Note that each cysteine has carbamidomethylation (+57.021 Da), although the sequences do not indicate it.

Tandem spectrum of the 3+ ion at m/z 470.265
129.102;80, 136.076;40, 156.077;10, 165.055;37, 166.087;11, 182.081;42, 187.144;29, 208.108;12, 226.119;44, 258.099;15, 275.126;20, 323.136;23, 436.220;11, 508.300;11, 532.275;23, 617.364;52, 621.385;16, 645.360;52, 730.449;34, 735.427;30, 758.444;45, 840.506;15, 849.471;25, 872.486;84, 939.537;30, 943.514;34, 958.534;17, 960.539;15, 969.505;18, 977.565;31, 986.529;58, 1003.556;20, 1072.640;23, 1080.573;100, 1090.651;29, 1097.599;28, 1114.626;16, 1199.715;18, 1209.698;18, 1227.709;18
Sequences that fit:
- HHRTIINNKIY	99%
PTMs: none; Chemical formula: C63H101N21O16; Calculated monoisotopic mass: 1407.7735 Da; Matched intensity: 48%; Backbone bonds with an ion: 8 of 10; Source protein: Large ribosomal subunit protein uL3 (rpl-3, P50880); Position in protein: 275-285; Precursor neutral mass: 1407.773 Da; Residues the ladder does not order: R3-T4
Peak assignments:
m/z 872.486: b7
m/z 986.529: b8
m/z 617.364: a5
m/z 645.360: b5
m/z 758.444: b6
m/z 182.081: y1
m/z 136.076: immonium Y
m/z 730.449: a6
m/z 1097.599: b9-NH3
m/z 532.275: b4
m/z 275.126: b2
m/z 969.505: b8-NH3
m/z 1227.709: b10
m/z 1209.698: b10-H2O
m/z 1199.715: a10
m/z 958.534: a8
m/z 1114.626: b9
m/z 508.300: int(HRTI)

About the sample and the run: Sample: Caenorhabditis elegans. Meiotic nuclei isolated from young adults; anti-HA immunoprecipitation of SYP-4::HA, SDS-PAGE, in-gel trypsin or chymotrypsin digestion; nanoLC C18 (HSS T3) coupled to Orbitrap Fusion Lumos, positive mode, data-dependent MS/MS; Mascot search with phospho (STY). The sample: strain: syp-4::ha(ie29); gfp::cosa-1(meIs8); genotype: HA-tagged SYP-4, GFP-tagged COSA-1; material: meiotic nuclei from germline; time: young adult (48 hours after L1); medium: peptone-enriched nematode growth medium with E. coli OP50; treatment: bait: anti-HA antibody (SYP-4::HA); extract: anti-HA immunoprecipitation, in-gel digestion. Protease for the digest: chymotrypsin.